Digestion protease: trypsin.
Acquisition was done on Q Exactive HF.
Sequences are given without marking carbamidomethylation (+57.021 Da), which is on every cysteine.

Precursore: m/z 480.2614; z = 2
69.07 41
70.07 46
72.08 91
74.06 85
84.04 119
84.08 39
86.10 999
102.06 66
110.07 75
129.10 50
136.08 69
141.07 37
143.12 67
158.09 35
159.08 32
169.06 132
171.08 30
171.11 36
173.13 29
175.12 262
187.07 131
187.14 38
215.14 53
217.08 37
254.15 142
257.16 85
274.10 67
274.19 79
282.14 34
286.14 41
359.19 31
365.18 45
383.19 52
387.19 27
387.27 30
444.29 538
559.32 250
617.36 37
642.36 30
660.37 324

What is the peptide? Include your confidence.
EGITDGLVR (99%)

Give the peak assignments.
V immonium (72.08), T immonium (74.06), E-H2O immonium (84.04), L/I immonium (86.10), a1 (102.06), int GI-CO (143.12), y1-NH3 (158.09), a2 (159.08), b2-H2O (169.06), int GI (171.11), y1 (175.12), b2 (187.07), int IT-CO (187.14), int IT (215.14), int TD (217.08), y2-NH3 (257.16), int TDG (274.10), y2 (274.19), b3-H2O (282.14), int DGL (286.14), b4-H2O (383.19), int GITD (387.19), y3 (387.27), y4 (444.29), y5 (559.32), y6-H2O (642.36), y6 (660.37)

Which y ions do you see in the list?
y1, y2, y3, y4, y5 and y6.

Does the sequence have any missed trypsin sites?
None were missed.

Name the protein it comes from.
Cystathionine gamma-lyase and homocysteine gamma-lyase for reverse transsulfuration pathway (mccB, A0A0U1MFC1), residues 350 to 358 (not unique: other genes encoding it, 9).

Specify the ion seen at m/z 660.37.
m/z 660.37 is assigned as y6, that is, the last 6 residues (TDGLVR), charge 1+.